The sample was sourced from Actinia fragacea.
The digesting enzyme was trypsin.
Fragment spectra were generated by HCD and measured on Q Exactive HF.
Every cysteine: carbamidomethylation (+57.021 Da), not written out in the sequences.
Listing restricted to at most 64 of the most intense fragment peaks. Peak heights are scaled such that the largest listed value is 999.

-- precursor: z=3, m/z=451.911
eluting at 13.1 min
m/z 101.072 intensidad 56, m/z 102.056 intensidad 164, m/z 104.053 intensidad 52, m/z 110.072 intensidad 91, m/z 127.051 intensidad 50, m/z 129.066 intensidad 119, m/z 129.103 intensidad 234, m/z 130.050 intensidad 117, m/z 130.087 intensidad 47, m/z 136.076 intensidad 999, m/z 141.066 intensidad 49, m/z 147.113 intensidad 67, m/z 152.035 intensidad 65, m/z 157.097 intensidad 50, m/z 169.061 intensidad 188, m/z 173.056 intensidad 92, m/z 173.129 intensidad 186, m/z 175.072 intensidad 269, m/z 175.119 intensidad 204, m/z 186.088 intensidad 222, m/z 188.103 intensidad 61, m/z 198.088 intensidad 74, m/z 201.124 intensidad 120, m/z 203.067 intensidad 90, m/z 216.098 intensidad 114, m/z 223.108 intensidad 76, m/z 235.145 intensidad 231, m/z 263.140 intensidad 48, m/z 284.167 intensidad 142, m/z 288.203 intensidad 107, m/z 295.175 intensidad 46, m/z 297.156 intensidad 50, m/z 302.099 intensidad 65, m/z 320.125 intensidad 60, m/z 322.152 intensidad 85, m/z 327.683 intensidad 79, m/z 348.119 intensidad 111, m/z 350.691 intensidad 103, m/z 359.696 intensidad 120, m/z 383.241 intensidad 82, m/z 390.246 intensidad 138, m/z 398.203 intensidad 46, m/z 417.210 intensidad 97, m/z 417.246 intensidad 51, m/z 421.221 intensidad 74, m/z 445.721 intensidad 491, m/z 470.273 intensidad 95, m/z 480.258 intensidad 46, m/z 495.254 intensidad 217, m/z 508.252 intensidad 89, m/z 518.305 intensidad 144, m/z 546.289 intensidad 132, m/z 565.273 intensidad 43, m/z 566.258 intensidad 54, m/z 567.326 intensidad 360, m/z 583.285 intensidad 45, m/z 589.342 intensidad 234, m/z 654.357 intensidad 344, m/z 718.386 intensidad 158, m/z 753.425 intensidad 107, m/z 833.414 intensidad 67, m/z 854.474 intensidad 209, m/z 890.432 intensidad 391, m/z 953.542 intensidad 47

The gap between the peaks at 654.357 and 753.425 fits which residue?
The residue matching the gap of 99.068 is valine (V), residue mass 99.068.

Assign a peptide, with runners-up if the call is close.
GQNTVTVSPSHVK (confident, 99%)

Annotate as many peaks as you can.
m/z 101.072: immonium Q
m/z 110.072: immonium H
m/z 129.103: y_1-H2O
m/z 130.087: y_1-NH3
m/z 147.113: y_1
m/z 169.061: b_2-NH3
m/z 186.088: b_2
m/z 284.167: y_5^2
m/z 322.152: int PSH
m/z 327.683: y_6^2
m/z 383.241: y_3
m/z 421.221: int PSHV
m/z 470.273: y_4
m/z 567.326: y_5
m/z 583.285: b_6-H2O
m/z 654.357: y_6
m/z 753.425: y_7
m/z 854.474: y_8
m/z 953.542: y_9

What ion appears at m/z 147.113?
m/z 147.113 is identified as y_1, representing the last residue (K), charge 1+.

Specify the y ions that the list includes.
y1, y3, y4, y5, y6, y7, y8 and y9.

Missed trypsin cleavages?
None.